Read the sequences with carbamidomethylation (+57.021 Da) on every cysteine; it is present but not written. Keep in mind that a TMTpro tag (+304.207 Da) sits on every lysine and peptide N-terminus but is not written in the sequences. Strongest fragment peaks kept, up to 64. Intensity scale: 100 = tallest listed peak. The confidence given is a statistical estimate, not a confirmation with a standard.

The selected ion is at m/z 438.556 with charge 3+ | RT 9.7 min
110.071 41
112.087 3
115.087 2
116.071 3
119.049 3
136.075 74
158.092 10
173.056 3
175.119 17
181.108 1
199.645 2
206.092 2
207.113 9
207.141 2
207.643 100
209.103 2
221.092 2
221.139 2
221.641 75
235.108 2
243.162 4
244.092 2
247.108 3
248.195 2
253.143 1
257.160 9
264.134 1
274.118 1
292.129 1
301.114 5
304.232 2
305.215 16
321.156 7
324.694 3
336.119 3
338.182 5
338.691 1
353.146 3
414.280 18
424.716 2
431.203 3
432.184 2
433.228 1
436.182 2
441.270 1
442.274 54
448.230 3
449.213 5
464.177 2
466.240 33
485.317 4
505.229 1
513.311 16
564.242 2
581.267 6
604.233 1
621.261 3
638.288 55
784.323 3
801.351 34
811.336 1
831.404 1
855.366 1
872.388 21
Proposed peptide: HAYGDQYR
Match confidence: 99%
Modified residues: only the fixed ones | Molecular formula: C52[13C]7H85N15[15N]2O17 | Bond coverage: 7 of 7 | Species: Homo sapiens | Measured neutral mass: 1312.646 Da
Fragment annotation:
221.64,b1²⁺
136.08,imm(Y)
638.29,y5
442.27,b1
110.07,imm(H)
801.35,y6
466.24,y3
872.39,y7
414.28,a1
175.12,y1
513.31,b2
305.22,whole tag
158.09,y1-NH3
207.11,internal AY-CO
257.16,b2²⁺
321.16,y2-NH3
581.27,y4
338.18,y2
449.21,y3-NH3
301.11,internal GDQ
485.32,a2
621.26,y5-NH3
784.32,y6-NH3
336.12,internal YGD
448.23,y3-H2O
173.06,internal GD
112.09,imm(R-NH3)
464.18,internal YGDQ
424.72,b5²⁺
235.11,internal AY
244.09,internal DQ
221.09,internal YG
564.24,y4-NH3
292.13,internal QY
264.13,internal QY-CO
338.69,b3²⁺
855.37,y7-NH3

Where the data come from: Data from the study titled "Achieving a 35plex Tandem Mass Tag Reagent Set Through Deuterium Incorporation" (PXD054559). The sample derives from Homo sapiens. Conditions of this sample: material: cells. The digestion used trypsin. Fragmentation: HCD.